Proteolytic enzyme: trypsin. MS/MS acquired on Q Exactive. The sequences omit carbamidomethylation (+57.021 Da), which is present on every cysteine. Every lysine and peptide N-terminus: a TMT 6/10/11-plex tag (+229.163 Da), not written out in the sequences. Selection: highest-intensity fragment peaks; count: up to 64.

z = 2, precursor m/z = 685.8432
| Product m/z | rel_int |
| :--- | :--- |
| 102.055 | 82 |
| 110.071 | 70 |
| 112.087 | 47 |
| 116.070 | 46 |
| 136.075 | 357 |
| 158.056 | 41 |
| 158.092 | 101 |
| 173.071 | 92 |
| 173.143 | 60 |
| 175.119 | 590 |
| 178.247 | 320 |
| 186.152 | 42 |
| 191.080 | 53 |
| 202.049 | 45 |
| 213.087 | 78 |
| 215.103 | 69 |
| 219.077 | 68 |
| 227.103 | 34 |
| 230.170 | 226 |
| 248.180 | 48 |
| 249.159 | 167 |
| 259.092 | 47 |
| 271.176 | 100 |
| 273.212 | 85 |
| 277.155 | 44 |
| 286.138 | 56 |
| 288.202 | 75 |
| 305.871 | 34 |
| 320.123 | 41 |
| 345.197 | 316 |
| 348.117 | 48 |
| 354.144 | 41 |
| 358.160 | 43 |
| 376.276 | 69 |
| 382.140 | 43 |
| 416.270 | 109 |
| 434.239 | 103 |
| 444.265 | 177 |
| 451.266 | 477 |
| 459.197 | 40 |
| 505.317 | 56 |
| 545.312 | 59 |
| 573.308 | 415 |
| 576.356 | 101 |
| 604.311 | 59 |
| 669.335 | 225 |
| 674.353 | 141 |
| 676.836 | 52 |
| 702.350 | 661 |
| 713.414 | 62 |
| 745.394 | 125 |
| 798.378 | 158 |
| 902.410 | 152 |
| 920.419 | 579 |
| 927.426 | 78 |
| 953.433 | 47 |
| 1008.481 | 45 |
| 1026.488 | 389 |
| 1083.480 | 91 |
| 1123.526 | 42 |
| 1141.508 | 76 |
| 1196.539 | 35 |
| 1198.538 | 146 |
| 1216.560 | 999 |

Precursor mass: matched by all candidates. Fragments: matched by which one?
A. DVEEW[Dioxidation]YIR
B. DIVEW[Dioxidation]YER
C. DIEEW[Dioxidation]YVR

The answer is A.

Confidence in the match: 0.90
Ions assigned: 175.119 -> y1, 288.202 -> y2, 451.266 -> y3, 669.335 -> y4, 798.378 -> y5, 927.426 -> y6, 1026.488 -> y7, 345.197 -> b1, 444.265 -> b2, 573.308 -> b3, 702.350 -> b4, 920.419 -> b5, 1083.480 -> b6, 158.092 -> y1-NH3, 271.176 -> y2-NH3, 434.239 -> y3-NH3, 1008.481 -> y7-H2O, 902.410 -> b5-H2O, 416.270 -> a2, 545.312 -> a3, 674.353 -> a4, 676.836 -> precursor-H2O++, 249.159 -> int. YI-CO, 259.092 -> int. EE, 277.155 -> int. YI, 320.123 -> int. EW[Dioxidation]-CO, 348.117 -> int. EW[Dioxidation], 354.144 -> int. W[Dioxidation]Y-CO, 358.160 -> int. VEE, 382.140 -> int. W[Dioxidation]Y, 102.055 -> immonium E, 112.087 -> immonium R-NH3, 136.075 -> immonium Y, 230.170 -> intact tag